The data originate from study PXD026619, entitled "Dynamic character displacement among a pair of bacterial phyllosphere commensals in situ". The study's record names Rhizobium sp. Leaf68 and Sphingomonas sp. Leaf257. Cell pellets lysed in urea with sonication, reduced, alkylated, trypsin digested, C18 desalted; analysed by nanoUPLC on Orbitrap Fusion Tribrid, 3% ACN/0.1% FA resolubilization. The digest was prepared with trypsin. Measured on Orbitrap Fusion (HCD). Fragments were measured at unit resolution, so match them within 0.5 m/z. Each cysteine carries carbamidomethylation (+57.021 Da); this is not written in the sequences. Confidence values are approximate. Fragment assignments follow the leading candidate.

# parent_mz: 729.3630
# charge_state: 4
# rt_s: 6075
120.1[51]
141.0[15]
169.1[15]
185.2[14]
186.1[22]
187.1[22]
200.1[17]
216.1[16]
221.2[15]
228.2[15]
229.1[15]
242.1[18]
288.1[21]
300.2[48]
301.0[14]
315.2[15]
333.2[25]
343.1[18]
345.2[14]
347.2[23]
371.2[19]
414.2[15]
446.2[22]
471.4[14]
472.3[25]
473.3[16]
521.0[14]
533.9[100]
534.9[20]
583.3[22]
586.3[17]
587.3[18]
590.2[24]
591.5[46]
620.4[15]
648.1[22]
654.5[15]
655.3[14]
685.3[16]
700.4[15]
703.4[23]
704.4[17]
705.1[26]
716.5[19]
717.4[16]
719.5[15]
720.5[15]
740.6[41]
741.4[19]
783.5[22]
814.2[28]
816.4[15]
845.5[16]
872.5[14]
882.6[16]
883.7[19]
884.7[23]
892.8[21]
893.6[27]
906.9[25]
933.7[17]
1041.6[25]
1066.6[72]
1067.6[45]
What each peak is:
120.1	F immonium
169.1	b2-H2O
187.1	b2
300.2	b3
347.2	y3
371.2	b4
446.2	y4
472.3	b5
533.9	y10 2+
583.3	y5
591.5	y11 2+
648.1	y12 2+
654.5	y6
685.3	b7-H2O
703.4	b7
740.6	y14 2+
783.5	y7
814.2	y15 2+
816.4	b8
882.6	y8
1066.6	y10 or b22 2+
Sequence: ADIATCAISGAVGTFANIDPSVEAHVAEK
Est. probability: 0.99
Mods: only the fixed ones
Monoisotopic mass: 2913.4178 Da
Error: +1.7 ppm
Share of listed intensity explained: 45%
Backbone bonds with an ion: 17 of 28
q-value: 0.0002
Precursor neutral mass: 2913.423 Da
Stretches of unproven order: A1-D2, C6-A7, S9-T14, A16-N17, P20-S21, A27-K29